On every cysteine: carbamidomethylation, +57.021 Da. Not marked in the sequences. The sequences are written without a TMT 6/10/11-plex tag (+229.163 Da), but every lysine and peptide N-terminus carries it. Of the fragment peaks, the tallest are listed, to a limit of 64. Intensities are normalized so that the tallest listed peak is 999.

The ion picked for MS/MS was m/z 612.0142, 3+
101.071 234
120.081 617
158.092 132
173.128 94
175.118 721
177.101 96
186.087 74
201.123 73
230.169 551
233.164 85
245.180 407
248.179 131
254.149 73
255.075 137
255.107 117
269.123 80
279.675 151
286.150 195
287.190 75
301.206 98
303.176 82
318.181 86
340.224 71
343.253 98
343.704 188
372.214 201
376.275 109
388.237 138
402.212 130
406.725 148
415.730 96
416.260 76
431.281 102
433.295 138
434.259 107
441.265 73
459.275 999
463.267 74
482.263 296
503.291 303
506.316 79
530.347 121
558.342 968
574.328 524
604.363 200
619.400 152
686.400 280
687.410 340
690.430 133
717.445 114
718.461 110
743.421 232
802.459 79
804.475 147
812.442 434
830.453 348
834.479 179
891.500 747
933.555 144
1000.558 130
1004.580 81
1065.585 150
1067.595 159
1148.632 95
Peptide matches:
- ASAVQGSIGFLASLQR (confident, 99%)
Chemical formula: C78[13C]4H137N22[15N]O24; Explained intensity: 68%
Peak labels: 101.071: Q immonium; 120.081: F immonium; 158.092: y1-NH3; 173.128: internal SI-CO; 175.118: y1; 186.087: internal QG; 201.123: internal SI; 230.169: cleaved tag; 286.150: y2-NH3; 301.206: b1; 303.176: y2; 318.181: internal IGF; 388.237: b2; 416.260: y3; 431.281: a3; 441.265: b3-H2O; 459.275: b3; 503.291: y4; 530.347: a4; 558.342: b4; 574.328: y5; 686.400: b5; 687.410: y6; 743.421: b6; 802.459: a7; 812.442: b7-H2O; 830.453: b7; 834.479: y7; 891.500: y8; 1000.558: b9; 1004.580: y9; 1148.632: y11

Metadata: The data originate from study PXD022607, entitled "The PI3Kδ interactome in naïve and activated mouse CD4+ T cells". Taxon: Mus musculus. Recorded for this sample: material: CD4+ T cell blasts; extract: streptavidin affinity purification; mixed: p110δ-AviTag vs control pull-down, unstimulated vs TCR-stimulated. Cleavage enzyme: trypsin. Fragmentation by HCD; spectra measured on Q Exactive Plus.